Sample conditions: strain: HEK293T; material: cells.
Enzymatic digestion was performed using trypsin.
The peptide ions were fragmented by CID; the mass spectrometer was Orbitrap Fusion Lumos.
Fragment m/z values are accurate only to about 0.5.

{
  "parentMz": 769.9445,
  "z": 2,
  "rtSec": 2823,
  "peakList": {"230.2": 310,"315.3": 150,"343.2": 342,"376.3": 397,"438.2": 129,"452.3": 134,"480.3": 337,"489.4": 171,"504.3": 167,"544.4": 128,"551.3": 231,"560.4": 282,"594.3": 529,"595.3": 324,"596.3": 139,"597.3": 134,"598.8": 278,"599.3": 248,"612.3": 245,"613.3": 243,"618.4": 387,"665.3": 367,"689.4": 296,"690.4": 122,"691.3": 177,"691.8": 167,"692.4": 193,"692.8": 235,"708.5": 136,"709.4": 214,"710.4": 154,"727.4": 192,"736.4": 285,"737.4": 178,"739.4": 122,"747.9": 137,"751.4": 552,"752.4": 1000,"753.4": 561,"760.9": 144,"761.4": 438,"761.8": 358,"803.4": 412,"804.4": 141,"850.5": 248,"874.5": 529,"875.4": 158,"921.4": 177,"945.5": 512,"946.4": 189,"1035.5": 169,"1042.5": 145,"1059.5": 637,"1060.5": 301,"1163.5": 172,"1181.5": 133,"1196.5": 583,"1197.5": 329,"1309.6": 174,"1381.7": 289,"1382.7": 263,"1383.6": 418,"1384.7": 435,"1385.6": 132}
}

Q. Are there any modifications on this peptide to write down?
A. Yes; a TMT 6/10/11-plex tag on the N-terminus and a TMT 6/10/11-plex tag on K10.

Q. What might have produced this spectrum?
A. [TMT6plex]-LHNAANANQK[TMT6plex] (99%)

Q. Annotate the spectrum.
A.
y1: 376.3
y2: 504.3
y3: 618.4
y4: 689.4
y5: 803.4
y6: 874.5
y6^2+: 438.2
y7: 945.5
y8: 1059.5
y9: 1196.5
y9^2+: 598.8
b1: 343.2
b2: 480.3
b3: 594.3
b4: 665.3
b5: 736.4
b6: 850.5
b7: 921.4
b8: 1035.5
b9: 1163.5
a1: 315.3
a2: 452.3
a5: 708.5
parent-H2O^2+: 761.4
y4 isotope: 690.4
b5 isotope: 737.4
y5 isotope: 804.4
y6 isotope: 875.4
y7 isotope: 946.4
y8 isotope: 1060.5
y9 isotope: 1197.5